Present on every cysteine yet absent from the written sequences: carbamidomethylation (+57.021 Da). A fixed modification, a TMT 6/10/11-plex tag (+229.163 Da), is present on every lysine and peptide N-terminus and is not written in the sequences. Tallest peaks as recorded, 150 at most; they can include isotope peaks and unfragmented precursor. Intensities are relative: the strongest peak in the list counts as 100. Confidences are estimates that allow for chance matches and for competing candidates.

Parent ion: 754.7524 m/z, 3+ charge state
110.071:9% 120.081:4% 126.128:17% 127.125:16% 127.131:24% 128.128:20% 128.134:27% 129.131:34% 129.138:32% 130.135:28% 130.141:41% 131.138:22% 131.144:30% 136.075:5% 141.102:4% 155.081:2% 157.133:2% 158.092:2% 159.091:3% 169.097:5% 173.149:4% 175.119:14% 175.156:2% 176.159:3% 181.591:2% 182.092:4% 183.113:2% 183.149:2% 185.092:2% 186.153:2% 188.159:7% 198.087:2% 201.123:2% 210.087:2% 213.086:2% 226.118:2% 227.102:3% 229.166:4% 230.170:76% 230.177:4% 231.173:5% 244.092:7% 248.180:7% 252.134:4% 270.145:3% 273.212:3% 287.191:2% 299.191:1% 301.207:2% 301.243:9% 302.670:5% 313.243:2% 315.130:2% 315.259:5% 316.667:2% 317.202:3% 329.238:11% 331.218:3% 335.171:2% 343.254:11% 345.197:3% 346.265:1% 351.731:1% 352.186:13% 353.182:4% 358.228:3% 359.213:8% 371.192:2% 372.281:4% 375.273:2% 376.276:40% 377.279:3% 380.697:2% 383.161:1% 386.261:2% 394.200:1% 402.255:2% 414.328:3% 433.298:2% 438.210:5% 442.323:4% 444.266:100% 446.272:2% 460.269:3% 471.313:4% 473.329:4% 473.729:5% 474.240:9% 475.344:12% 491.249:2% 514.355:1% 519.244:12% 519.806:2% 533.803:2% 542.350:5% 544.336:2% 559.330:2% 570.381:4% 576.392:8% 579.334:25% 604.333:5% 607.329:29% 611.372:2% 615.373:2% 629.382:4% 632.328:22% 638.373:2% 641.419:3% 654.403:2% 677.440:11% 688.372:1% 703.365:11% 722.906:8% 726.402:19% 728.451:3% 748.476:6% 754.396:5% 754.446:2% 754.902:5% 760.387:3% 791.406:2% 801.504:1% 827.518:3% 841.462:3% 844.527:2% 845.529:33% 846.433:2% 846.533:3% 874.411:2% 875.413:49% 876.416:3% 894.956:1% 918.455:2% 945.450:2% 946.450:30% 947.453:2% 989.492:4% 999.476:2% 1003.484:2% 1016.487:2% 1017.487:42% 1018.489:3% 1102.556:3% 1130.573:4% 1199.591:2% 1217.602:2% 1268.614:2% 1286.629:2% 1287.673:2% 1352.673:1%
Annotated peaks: {"126.128": "reporter ion", "127.125": "reporter ion", "127.131": "reporter ion", "128.128": "reporter ion", "128.134": "reporter ion", "129.131": "reporter ion", "129.138": "reporter ion", "130.135": "reporter ion", "130.141": "reporter ion", "131.138": "reporter ion", "131.144": "reporter ion", "230.170": "whole tag", "231.173": "whole tag iso1", "244.092": "internal AGD", "252.134": "internal PAT-18", "270.145": "internal PAT", "315.130": "internal AGDA", "331.218": "a1", "359.213": "b1", "371.192": "internal DAAI", "376.276": "y1", "377.279": "y1 iso1", "475.344": "y2", "491.249": "a2", "519.244": "b2", "576.392": "y3", "604.333": "a3", "632.328": "b3", "677.440": "y4", "703.365": "b4", "748.476": "y5", "760.387": "b5", "827.518": "y6-18", "845.529": "y6", "846.533": "y6 iso1", "875.413": "b6", "876.416": "b6 iso1", "918.455": "a7", "946.450": "b7", "947.453": "b7 iso1", "989.492": "a8", "999.476": "b8-18", "1017.487": "b8", "1018.489": "b8 iso1", "1130.573": "b9", "1199.591": "b10-18", "1217.602": "b10", "1286.629": "b11-18"}
Leading candidate: ECIAGDAAISSLPATTVK
How sure: 99%
Other contenders: none found
Calculated mass: 2261.2343 Da
Precursor mass error: +0.5 ppm
Bond coverage: 16 of 17
Observed mass: 2261.235 Da
Order taken from the database: S11-L12

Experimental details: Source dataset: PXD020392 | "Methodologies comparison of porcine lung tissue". The material is from Sus scrofa domesticus. Sample conditions: material: lung tissue; tmt mix: control and hydrogen sulfide inhalation lung samples; fraction: fraction 4. Enzyme: trypsin. MS2 spectra: HCD, acquired on Orbitrap Fusion Lumos.